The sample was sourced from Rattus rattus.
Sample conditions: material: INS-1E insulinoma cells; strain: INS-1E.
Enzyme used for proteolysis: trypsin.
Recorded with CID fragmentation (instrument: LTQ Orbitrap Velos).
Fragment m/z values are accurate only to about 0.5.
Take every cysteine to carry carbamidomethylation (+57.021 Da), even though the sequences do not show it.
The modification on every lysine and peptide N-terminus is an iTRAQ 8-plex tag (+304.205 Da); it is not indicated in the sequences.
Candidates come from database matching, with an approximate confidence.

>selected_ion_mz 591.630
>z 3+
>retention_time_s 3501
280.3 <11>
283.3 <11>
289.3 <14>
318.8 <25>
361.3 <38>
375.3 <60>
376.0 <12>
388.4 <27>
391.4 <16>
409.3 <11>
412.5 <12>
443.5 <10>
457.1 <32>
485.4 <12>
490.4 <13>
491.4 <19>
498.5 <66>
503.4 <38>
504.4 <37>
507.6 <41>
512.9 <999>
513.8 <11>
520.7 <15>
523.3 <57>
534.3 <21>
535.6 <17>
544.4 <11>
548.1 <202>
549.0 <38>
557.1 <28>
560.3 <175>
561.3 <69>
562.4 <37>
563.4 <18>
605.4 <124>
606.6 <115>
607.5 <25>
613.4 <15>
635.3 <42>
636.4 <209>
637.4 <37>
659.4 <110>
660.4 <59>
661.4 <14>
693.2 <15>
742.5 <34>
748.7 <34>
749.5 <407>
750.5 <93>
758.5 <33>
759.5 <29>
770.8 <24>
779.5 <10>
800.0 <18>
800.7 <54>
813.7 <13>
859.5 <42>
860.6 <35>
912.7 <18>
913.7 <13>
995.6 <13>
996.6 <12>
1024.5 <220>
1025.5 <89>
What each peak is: 742.5 = y6, 1024.5 = y9 +PGQ, 512.9 = y9²⁺, 523.3 = b1 +W[+31.9898], 636.4 = b2 +L, 749.5 = b3 +I, 560.3 = y10-H2O²⁺, 637.4 = b2 iso1, 750.5 = b3 iso1, 1025.5 = y9 iso1
Suggested sequence: W[+31.9898]LIPGQEQEHAE [high, 90%]
PTMs: dioxidation on W1
Elemental formula: C71[13C]7H117N20[15N]O26
Intensity explained: 56%